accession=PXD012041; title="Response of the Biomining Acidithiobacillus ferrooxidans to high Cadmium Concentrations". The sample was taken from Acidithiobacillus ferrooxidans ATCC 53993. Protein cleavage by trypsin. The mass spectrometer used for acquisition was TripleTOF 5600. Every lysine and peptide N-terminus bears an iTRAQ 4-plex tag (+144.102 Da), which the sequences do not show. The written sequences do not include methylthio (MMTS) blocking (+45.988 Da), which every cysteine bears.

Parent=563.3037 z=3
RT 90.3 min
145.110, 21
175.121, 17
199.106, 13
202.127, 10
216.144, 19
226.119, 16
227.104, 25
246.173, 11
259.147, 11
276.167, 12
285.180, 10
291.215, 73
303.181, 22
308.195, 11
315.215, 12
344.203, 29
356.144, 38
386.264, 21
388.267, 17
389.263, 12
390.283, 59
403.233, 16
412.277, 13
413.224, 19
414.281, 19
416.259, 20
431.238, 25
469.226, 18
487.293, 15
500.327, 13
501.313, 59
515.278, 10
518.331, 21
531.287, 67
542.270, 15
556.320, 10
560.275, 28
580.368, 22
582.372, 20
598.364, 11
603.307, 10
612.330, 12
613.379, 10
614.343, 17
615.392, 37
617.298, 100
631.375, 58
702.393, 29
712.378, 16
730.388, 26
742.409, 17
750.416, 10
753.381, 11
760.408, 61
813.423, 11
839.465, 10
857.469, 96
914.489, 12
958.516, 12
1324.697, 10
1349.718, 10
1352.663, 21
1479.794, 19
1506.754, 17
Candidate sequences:
1. AQSEGITPEELITR | 0.99
PTMs: only the fixed ones; Molecular formula: C69[13C]3H122N19[15N]O26; Precursor error: -1.0 ppm; Intensity explained: 44%; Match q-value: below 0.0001; Protein's organism: Acidithiobacillus ferrooxidans; Residues whose order the peaks leave open: E10-I12
Peak assignments: 145.110: intact tag, 175.121: y1, 216.144: b1, 276.167: y2, 344.203: b2, 356.144: PEE internal, 413.224: b3-H2O, 431.238: b3, 469.226: PEEL internal, 542.270: b4-H2O, 560.275: b4, 614.343: y5-NH3, 617.298: b5, 631.375: y5, 712.378: b6-H2O, 730.388: b6, 742.409: y6-H2O, 760.408: y6, 813.423: b7-H2O, 839.465: y7-H2O, 857.469: y7, 958.516: y8